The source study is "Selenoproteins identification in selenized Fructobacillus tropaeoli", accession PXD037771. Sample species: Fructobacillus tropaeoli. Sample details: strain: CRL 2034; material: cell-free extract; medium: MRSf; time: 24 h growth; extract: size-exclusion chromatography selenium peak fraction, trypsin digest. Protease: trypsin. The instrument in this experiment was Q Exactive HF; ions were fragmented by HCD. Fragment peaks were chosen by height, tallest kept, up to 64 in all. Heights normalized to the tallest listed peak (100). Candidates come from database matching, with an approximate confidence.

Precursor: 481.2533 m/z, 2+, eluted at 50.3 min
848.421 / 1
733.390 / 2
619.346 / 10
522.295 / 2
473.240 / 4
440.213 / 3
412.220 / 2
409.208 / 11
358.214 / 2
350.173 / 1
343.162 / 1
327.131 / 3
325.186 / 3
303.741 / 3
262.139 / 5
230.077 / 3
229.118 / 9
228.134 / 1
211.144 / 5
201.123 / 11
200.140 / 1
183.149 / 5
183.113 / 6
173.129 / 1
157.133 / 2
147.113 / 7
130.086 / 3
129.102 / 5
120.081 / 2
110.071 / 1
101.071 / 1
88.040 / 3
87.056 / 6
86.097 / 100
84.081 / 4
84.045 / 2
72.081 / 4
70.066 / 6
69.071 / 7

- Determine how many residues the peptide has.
  It contains 8 residues.

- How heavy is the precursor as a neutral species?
  Applying (m/z − 1.00728) × 2 yields 960.492 Da.

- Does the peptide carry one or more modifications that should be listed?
  No modifications to list.

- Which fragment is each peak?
  70.07 immonium P, 84.08 immonium K-NH3, 86.10 immonium L/I, 87.06 immonium N, 88.04 immonium D, 120.08 immonium F, 129.10 y1-H2O, 130.09 y1-NH3, 147.11 y1, 183.15 int(PI-CO), 201.12 a2, 211.14 int(PI), 229.12 b2, 230.08 int(DN), 262.14 y2, 325.19 int(NPI), 327.13 int(DNP), 343.16 b3, 358.21 int(PIF), 409.21 y3, 412.22 a4, 440.21 b4, 473.24 int(PIFD), 522.30 y4, 619.35 y5, 733.39 y6, 848.42 y7

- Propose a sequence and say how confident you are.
  IDNPIFDK 99%

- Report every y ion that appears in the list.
  y1, y2, y3, y4, y5, y6 and y7.

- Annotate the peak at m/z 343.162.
  That peak, m/z 343.162, is b3: the first 3 residues (IDN), charge 1+.